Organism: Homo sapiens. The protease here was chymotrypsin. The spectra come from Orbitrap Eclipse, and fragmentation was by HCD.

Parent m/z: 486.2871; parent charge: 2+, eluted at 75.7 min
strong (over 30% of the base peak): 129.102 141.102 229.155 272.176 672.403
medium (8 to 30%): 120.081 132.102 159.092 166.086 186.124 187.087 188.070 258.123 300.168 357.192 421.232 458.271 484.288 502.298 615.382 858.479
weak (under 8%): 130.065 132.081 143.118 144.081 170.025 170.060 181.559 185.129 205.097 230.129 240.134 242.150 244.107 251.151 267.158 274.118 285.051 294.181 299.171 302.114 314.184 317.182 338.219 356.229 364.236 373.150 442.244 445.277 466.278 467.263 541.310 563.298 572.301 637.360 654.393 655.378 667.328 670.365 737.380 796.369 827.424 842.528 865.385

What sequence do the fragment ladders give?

Converting the precursor at m/z 486.2871 (2+) to neutral mass gives 970.560 Da.

Here is the y series, read from the C-terminus and starting from water plus a proton (19.018):
y1 132.102: +113.084 = L/I
y3 317.182: +185.080 = tentatively A + N, or G + Q, order unknown
y4 445.277: +128.095 = K
y5 502.298: +57.021 = G
y6 615.382: +113.084 = L/I
y7 672.403: +57.021 = G
y8 858.479: +186.076 = W
The last y ion falls 113.09 short of MH+, which corresponds to L/I

b series, read from the N-terminus, starting from a proton (1.007):
b2 300.168: +299.161 = tentatively L/I + W, order unknown
b3 357.192: +57.024 = G

Partial sequence: LWGLGK{185.080}L. L is written for L/I.

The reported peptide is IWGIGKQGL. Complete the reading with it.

The gap of 185.080 is QG, calculated 185.080.
Its calculated mass is 970.560 Da, and the precursor gives 970.560.

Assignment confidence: 99%
Fragment matches:
y1+ 132.10
imm W 159.09
a2+ 272.18
y3-H2O+ 299.17
b2+ 300.17
internal-GKQ 314.18
y3+ 317.18
internal-GIGK 356.23
b3+ 357.19
y8-NH3++ 421.23
y4+ 445.28
y5+ 502.30
y6+ 615.38
y7-NH3+ 655.38
y7+ 672.40
y8+ 858.48